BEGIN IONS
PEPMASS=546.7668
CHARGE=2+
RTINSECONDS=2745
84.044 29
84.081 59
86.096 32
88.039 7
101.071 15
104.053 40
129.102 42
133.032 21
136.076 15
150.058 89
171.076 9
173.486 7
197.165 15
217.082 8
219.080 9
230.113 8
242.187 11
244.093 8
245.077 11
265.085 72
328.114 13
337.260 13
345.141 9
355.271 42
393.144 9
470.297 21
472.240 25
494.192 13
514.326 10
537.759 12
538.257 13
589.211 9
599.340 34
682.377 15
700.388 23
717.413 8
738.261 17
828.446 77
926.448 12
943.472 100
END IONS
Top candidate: KLIDETQDM - 99%
Calculated monoisotopic mass: 1091.5169 Da
Error: +2.0 ppm
Share of listed intensity explained: 84%
Bond coverage: 7 of 8
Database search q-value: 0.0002
Protein match: E3 ubiquitin-protein ligase UBR4 (UBR4, Q5T4S7)
Residues: 4282-4290
Precursor neutral mass: 1091.519 Da
Order not fixed by the main ion series: K1-L2
Explained peaks: imm. E-H2O 84.04, imm. K-NH3 84.08, imm. L/I 86.10, imm. D 88.04, imm. Q 101.07, imm. M 104.05, y1 150.06, internal DE-CO 217.08, internal TQ 230.11, b2 242.19, internal QD 244.09, internal DE 245.08, y2 265.09, b3-H2O 337.26, internal TQD 345.14, b3 355.27, y3 393.14, b4 470.30, b8²⁺ 472.24, y4 494.19, parent-H2O²⁺ 537.76, parent-NH3²⁺ 538.26, b5 599.34, b6-H2O 682.38, b6 700.39, y6 738.26, b7 828.45, b8-NH3 926.45, b8 943.47

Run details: The sample analysed here came from Homo sapiens. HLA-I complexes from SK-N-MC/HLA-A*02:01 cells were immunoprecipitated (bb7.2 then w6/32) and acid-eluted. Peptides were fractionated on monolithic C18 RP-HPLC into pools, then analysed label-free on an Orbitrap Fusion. Experimental condition: run type: fraction series; strain: SK-N-MC expressing HLA-A*02:01; material: cells; health: Ewing sarcoma; treatment: interferon gamma; dose: 100 IU/mL; time: 24 h; extract: HLA class I peptides (bb7.2 immunoprecipitation); fraction: 4. Which protease was used? None; the peptides were measured undigested. The fragmentation method was HCD, and the measurements were made on Orbitrap Fusion.